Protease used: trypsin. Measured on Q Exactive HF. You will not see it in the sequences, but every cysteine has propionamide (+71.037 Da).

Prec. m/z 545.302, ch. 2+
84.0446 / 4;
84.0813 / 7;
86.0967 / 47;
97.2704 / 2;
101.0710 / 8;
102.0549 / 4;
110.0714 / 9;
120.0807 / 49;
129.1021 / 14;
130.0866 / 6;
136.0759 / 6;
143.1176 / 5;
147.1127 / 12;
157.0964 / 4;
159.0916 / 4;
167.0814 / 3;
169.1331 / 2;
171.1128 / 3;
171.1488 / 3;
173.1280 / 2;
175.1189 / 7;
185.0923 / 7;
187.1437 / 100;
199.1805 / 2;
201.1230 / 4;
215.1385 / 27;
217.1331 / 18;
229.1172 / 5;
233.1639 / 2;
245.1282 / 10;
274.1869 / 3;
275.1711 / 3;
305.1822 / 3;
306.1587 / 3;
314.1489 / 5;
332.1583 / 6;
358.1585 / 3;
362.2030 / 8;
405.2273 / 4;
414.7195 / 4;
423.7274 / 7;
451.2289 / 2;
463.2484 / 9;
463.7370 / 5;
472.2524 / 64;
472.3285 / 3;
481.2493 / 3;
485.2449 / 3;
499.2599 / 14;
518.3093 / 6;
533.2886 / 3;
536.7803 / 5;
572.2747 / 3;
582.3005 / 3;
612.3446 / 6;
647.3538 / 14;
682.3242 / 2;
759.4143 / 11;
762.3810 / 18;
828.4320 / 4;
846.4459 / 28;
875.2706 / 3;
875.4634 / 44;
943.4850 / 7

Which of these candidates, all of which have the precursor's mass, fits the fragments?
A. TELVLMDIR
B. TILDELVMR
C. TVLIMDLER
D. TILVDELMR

B, peptide TILDELVMR. Matched b and y ions: 2 for A, 8 for B, 3 for C and 6 for D.

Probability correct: 0.99
Marked peaks:
- y1, 175.1189
- y2, 306.1587
- y3, 405.2273
- y4, 518.3093
- y5, 647.3538
- y6, 762.3810
- y7, 875.4634
- b2, 215.1385
- a2, 187.1437
- LD-CO internal, 201.1230
- LD internal, 229.1172
- LDE internal, 358.1585
- imm(E-H2O), 84.0446
- imm(L/I), 86.0967
- imm(E), 102.0549